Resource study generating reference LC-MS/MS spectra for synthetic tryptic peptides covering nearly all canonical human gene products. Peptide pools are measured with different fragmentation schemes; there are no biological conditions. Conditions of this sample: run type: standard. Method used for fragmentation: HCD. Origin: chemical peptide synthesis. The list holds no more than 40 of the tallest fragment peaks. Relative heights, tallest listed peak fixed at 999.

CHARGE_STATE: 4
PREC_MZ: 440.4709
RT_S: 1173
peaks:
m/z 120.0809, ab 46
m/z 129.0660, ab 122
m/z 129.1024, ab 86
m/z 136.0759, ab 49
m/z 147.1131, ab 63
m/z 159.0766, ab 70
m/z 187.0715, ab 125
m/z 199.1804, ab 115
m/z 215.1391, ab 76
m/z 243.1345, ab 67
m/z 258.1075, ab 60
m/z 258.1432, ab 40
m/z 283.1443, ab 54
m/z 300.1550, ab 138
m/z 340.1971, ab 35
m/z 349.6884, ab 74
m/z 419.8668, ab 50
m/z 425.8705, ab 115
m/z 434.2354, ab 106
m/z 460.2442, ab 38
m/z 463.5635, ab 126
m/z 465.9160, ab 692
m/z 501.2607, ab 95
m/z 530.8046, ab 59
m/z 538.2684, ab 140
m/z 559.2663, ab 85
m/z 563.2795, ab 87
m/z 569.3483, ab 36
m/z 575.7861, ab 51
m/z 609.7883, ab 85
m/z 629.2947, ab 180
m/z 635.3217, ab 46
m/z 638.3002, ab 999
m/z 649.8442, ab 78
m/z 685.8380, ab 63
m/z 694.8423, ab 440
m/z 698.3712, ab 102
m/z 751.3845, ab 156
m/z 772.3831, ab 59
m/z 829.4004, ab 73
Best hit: AGELIGTC[Carbamidomethyl]KGHQC[Carbamidomethyl]SLK, 99%
Chemical formula: C72H123N23O24S2
Precursor mass error: -0.4 ppm
Explained intensity: 66%
Backbone bonds with an ion: 11 of 15
Neutral mass: 1757.854 Da
Order not shown by the fragments: C8-K9, Q12-L15
Peak annotations: 638.3002 is y11²⁺; 694.8423 is y12²⁺; 629.2947 is y11-H2O²⁺; 751.3845 is y13²⁺; 300.1550 is int GEL; 463.5635 is y12³⁺; 187.0715 is int GE; 129.0660 is b2; 425.8705 is y11³⁺; 501.2607 is y13³⁺; 563.2795 is y15³⁺; 129.1024 is y1-H2O; 559.2663 is y9²⁺; 609.7883 is y10²⁺; 215.1391 is int EL-CO; 829.4004 is y7; 159.0766 is int GT; 243.1345 is int EL; 685.8380 is y12-H2O²⁺; 147.1131 is y1; 258.1075 is b3; 772.3831 is y6; 635.3217 is y5